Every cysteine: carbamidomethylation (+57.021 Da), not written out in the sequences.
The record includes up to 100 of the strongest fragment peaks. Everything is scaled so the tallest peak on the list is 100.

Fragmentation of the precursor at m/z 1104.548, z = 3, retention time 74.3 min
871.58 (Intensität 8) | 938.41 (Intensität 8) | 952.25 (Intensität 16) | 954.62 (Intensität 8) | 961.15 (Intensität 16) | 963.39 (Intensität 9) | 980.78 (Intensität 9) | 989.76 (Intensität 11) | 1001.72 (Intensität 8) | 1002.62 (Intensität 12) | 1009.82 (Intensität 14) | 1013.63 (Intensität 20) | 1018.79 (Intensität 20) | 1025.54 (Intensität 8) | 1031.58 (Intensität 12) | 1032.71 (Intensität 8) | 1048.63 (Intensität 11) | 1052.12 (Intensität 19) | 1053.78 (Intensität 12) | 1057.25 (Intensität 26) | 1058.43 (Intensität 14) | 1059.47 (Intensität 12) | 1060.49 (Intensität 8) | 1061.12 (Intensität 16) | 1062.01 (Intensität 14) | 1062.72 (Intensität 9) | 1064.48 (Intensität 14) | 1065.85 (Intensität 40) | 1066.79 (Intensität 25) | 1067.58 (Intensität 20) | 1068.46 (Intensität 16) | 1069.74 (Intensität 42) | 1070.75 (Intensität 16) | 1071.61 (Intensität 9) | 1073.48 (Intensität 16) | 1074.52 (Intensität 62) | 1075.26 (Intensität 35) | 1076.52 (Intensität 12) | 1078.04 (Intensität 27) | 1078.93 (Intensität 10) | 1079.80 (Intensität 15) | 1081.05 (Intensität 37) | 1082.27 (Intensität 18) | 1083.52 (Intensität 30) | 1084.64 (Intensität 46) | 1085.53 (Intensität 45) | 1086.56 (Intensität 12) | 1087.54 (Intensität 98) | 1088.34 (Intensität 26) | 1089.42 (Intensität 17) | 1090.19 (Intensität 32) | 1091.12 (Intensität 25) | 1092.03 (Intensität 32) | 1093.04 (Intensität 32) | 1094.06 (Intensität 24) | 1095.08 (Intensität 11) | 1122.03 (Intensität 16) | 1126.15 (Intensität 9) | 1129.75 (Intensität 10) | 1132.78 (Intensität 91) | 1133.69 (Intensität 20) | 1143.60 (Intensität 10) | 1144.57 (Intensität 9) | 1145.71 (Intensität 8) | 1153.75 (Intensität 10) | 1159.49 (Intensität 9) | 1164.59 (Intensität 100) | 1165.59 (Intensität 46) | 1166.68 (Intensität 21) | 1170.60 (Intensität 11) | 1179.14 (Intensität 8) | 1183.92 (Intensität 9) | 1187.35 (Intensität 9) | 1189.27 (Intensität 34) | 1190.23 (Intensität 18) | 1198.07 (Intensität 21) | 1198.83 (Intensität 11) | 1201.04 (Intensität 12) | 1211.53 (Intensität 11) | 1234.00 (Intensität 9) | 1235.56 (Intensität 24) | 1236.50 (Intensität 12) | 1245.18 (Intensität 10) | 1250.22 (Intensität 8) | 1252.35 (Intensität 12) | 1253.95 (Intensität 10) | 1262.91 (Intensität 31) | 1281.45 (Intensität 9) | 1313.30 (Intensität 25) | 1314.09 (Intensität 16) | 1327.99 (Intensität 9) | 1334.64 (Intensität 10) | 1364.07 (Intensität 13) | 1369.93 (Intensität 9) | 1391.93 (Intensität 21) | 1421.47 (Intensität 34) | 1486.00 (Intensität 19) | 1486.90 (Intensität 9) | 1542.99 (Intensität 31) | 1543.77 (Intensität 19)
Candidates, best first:
1) NLNEDTTFLPFTREELGGLPEDFLSSLEK (secure)
Modifications: none
Formula: C148H227N35O51
Calculated mass: 3310.6245 Da
Explained intensity: 27%
Bonds covered: 12 of 28
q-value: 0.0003
Neutral mass: 3310.622 Da
Stretches of unproven order: N1-L2, D5-T6, P10-L16, G18-L19, P20-E21, F23-K29
Ions assigned: 938.41 y8, 1164.59 y10, 1334.64 y12, 1132.78 y20^2+, 1189.27 y21^2+, 1262.91 y22^2+, 1313.30 y23^2+, 1421.47 y25^2+, 1486.00 y26^2+, 1542.99 y27^2+, 1048.63 b9, 961.15 b16^2+, 989.76 b17^2+, 1074.52 b19^2+, 1245.18 b22^2+, 1165.59 y10 13C

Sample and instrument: The sample analysed here came from Mus musculus. Proteins were digested with trypsin. Fragment spectra were generated by CID and measured on Orbitrap Fusion ETD. Low-resolution MS/MS; allow 0.5 m/z on fragment masses.